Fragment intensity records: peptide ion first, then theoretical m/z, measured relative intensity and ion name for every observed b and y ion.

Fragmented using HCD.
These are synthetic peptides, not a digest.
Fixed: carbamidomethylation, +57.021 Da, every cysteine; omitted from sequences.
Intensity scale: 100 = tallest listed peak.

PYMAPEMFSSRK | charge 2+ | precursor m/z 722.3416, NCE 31
147.113=2 "y1"
261.123=56 "b2"
390.246=1 "y3"
392.164=41 "b3"
463.201=19 "b4"
477.278=3 "y4"
491.245=11 "y8++"
526.763=5 "y9++"
592.284=5 "y10++"
624.346=4 "y5"
673.815=4 "y11++"
755.387=8 "y6"
884.429=5 "y7"
981.482=100 "y8"
1052.519=32 "y9"
1183.560=36 "y10"
1346.623=8 "y11"

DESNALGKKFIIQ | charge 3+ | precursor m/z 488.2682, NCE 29
147.076=51 "y1"
245.077=22 "b2"
260.160=12 "y2"
332.109=1 "b3"
417.266=3 "y7++"
473.808=3 "y8++"
509.326=6 "y9++"
517.189=3 "b5"
566.348=10 "y10++"
602.322=3 "b11++"
609.864=100 "y11++"
658.864=3 "b12++"
674.385=7 "y12++"
833.524=6 "y7"
946.608=2 "y8"

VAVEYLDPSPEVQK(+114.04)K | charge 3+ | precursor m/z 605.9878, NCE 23
147.113=5 "y1"
171.113=37 "b2"
270.181=13 "b3"
389.251=4 "y2"
399.224=10 "b4"
421.740=100 "y6++"
465.256=6 "y7++"
513.783=62 "y8++"
517.309=9 "y3"
562.287=10 "b5"
571.296=16 "y9++"
616.378=9 "y4"
627.838=13 "y10++"
675.371=10 "b6"
709.370=40 "y11++"
745.420=6 "y5"
773.891=49 "y12++"
790.398=34 "b7"
823.425=75 "y13++"
842.473=54 "y6"
858.944=22 "y14++"
929.505=5 "y7"
974.483=15 "b9"
1026.558=26 "y8"
1141.585=9 "y9"
1200.578=3 "b11"
1254.669=3 "y10"

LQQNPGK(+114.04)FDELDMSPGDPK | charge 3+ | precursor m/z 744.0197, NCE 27
147.113=9 "y1"
180.100=2 "y3++"
242.150=44 "b2"
244.166=100 "y2"
370.208=12 "b3"
484.251=15 "b4"
513.267=38 "y5"
514.270=9 "b8++"
571.783=3 "b9++"
600.299=28 "y6"
638.326=3 "b6"
731.339=20 "y7"
750.360=6 "b12++"
825.377=4 "y14++"
846.366=32 "y8"
873.904=38 "y15++"
880.464=5 "b7"
930.925=6 "y16++"
959.450=14 "y9"
994.955=3 "y17++"
1088.493=8 "y10"
1203.520=9 "y11"
1350.588=10 "y12"

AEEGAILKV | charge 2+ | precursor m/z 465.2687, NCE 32
118.086=11 "y1"
201.087=100 "b2"
246.181=73 "y2"
330.130=5 "b3"
359.265=47 "y3"
387.151=6 "b4"
458.188=9 "b5"
472.349=17 "y4"
543.386=8 "y5"
571.272=8 "b6"
600.408=36 "y6"
684.356=3 "b7"
729.451=64 "y7"
858.493=9 "y8"

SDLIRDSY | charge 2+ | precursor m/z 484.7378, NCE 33
182.081=22 "y1"
203.066=35 "b2"
269.113=3 "y2"
316.150=12 "b3"
383.708=4 "y6++"
540.241=59 "y4"
585.336=10 "b5"
653.325=100 "y5"
700.362=8 "b6"
766.409=86 "y6"
787.394=10 "b7"
881.436=18 "y7"

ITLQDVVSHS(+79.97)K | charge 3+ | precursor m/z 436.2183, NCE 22
147.113=9 "y1"
215.139=43 "b2"
269.605=2 "y4++"
314.111=9 "y2"
319.139=2 "y5++"
490.216=9 "y8++"
538.202=19 "y4"
546.758=73 "y9++"
571.309=16 "b5"
597.282=100 "y10++"
637.271=17 "y5"
670.377=8 "b6"
736.339=3 "y6"
851.366=12 "y7"
979.424=3 "y8"

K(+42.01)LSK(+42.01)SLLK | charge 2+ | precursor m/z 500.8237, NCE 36
147.113=21 "y1"
260.197=18 "y2"
284.197=13 "b2"
371.229=14 "b3"
373.281=8 "y3"
460.313=20 "y4"
541.334=1 "b4"
628.366=2 "b5"
630.419=10 "y5"
717.451=100 "y6"
830.535=33 "y7"